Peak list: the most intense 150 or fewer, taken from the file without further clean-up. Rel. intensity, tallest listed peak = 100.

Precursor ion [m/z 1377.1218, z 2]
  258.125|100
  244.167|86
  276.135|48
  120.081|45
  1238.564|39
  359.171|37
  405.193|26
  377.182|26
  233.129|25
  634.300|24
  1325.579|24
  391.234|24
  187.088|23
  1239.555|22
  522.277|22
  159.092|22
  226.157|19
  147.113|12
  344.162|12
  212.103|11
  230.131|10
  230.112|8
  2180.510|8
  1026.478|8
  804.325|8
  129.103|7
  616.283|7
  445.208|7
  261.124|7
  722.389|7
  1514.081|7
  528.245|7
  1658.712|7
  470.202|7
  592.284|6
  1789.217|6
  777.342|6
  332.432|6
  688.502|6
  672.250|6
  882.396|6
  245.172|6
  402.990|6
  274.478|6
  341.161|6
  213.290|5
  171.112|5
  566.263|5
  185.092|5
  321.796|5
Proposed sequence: AWFQTPYTTFGQSPDGC(+57.02)STVMFPK
Posterior probability: 90%
Lower-ranked matches: nothing close
Calculated monoisotopic mass: 2752.2302 Da
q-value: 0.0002
Organism: Homo sapiens
Measured neutral mass: 2752.229 Da
Order not shown by the fragments: A1-W2, Q4-T5, P6-Q12, P14-D15, G16-S18, T19-V20
Fragment annotation:
  258.125 b2
  244.167 y2
  276.135 FQ internal
  120.081 F immonium
  1238.564 y11
  359.171 FQT-H2O internal
  405.193 b3
  377.182 FQT internal
  233.129 PY-CO internal
  634.300 b5
  1325.579 y12
  391.234 y3
  522.277 y4
  159.092 W immonium
  226.157 y2-H2O
  147.113 y1
  212.103 QT-H2O internal
  230.131 a2
  230.112 QT internal
  1026.478 y9
  129.103 y1-H2O
  616.283 b5-H2O
  261.124 PY internal
  722.389 y6
  245.172 y2 M+1
  185.092 SP internal

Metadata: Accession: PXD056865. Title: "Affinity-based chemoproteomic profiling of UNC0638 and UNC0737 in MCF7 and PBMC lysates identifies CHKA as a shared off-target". The sample is from Homo sapiens. Conditions of this sample: strain: MCF7; material: whole cell lysate; extract: affinity pull-down on immobilised UNC0965 (biotinylated UNC0638). Peptides were generated by digestion with trypsin. Instrument = Q Exactive. Fragment m/z values are singly charged equivalents where a charge could be assigned, and as recorded otherwise.